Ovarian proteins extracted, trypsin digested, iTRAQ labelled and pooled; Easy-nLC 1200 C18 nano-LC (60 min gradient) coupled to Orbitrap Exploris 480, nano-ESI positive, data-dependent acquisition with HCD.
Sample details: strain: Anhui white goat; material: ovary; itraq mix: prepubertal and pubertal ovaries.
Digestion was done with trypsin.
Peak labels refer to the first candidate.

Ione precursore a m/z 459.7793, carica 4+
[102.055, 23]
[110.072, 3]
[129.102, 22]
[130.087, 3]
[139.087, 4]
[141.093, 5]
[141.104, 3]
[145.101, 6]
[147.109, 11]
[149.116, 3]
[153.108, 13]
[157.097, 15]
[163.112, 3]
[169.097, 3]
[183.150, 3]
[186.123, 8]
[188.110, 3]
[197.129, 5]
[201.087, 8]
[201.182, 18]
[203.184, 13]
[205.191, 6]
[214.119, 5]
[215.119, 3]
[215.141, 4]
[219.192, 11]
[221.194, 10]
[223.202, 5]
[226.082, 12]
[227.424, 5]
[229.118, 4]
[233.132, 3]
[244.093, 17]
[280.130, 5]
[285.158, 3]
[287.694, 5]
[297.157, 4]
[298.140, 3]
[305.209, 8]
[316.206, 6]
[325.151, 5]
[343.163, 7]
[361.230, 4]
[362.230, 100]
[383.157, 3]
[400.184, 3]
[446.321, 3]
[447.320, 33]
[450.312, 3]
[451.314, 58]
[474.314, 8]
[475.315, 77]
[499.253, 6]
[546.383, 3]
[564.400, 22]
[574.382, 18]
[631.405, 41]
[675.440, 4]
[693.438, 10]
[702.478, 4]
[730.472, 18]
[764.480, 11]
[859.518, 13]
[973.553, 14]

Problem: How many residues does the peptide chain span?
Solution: Its length is 12 residues.

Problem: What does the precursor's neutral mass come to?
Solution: (m/z − 1.00728) × 4 = 1835.088 Da.

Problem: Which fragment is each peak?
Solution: 362.230 -> b1, 475.315 -> b2, 451.314 -> y1, 631.405 -> b4, 447.320 -> a2, 102.055 -> imm(E), 564.400 -> y2, 129.102 -> internal VG-CO, 730.472 -> b5, 574.382 -> b3, 244.093 -> internal EN, 157.097 -> internal VG, 973.553 -> b7, 859.518 -> b6, 226.082 -> internal EN-H2O, 764.480 -> y4, 693.438 -> y3, 201.087 -> internal AE, 305.209 -> intact tag, 186.123 -> internal NV-CO, 214.119 -> internal NV, 229.118 -> internal VE, 702.478 -> a5, 546.383 -> a3

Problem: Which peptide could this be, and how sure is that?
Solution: [iTRAQ8plex]-GIVGVENVAELK[iTRAQ8plex], 99%

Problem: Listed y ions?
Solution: y1, y2, y3 and y4.

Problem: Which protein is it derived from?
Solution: Alpha-1,4 glucan phosphorylase (A0A8C2NY23), residues 18 to 29; the same sequence is also encoded elsewhere (other genes: 8).

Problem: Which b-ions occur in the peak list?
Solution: b1, b2, b3, b4, b5, b6 and b7.